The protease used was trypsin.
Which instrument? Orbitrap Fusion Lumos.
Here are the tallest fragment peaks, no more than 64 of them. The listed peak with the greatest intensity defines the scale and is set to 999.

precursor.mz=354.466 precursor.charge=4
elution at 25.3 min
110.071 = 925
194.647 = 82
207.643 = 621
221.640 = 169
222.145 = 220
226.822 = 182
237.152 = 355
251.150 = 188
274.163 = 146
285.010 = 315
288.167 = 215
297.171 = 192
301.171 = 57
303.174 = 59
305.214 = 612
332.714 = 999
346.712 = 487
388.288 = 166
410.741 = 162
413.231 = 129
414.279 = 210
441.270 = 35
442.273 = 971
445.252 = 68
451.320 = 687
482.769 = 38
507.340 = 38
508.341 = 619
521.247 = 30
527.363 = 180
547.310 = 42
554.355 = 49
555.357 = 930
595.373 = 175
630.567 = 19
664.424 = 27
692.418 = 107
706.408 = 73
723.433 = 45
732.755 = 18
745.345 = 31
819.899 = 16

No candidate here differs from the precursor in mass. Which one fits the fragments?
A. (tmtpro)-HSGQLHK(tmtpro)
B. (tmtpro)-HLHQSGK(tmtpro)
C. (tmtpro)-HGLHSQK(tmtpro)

B, (tmtpro)-HLHQSGK(tmtpro).

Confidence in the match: 99%
Peak identities:
110.071,imm. H
221.640,b1²⁺
251.150,LH internal
274.163,b4³⁺
303.174,b5³⁺
305.214,whole tag
346.712,b3²⁺
410.741,b4²⁺
414.279,a1
442.273,b1
445.252,b5-H2O²⁺
451.320,y1
482.769,b6²⁺
508.341,y2
527.363,a2
555.357,b2
595.373,y3
664.424,a3
692.418,b3
706.408,y4-NH3
723.433,y4